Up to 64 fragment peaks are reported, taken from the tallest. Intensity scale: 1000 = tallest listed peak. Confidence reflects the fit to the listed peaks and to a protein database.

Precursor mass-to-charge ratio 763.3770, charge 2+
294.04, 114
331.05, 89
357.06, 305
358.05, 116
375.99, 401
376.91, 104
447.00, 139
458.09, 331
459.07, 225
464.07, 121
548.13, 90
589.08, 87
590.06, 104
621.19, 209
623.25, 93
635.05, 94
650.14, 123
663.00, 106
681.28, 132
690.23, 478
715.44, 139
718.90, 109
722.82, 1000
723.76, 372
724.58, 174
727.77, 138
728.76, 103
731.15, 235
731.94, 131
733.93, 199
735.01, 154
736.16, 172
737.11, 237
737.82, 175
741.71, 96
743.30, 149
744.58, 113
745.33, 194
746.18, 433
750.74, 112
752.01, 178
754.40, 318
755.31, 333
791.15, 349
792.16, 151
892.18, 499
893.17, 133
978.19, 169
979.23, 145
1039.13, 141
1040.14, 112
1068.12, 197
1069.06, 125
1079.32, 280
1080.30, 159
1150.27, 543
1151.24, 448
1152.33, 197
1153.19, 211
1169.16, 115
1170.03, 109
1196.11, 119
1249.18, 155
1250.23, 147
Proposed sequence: M[+15.9949]EVATDEIYTPIK
Conf.: 75%
Competing matches: M[+15.9949]EVATDELYTPIK (confidence 20%)
These differ only by I and L, which have the same mass.
Peak labels for the leading candidate: y10 (1150.27) | y12(2+) (690.23) | y10 isotope (1151.24) | b3 (375.99) | y4 (458.09) | precursor-18(2+) (754.40) | y3 (357.06) | y9 (1079.32) | y5 (621.19) | y8 (978.19) | y9 isotope (1080.30) | b4 (447.00) | b6 (663.00) | b3 isotope (376.91) | a6 (635.05) | b5 (548.13)

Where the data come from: For digestion, trypsin was used. Frag. method: CID. Fragment tolerance: 0.5 m/z.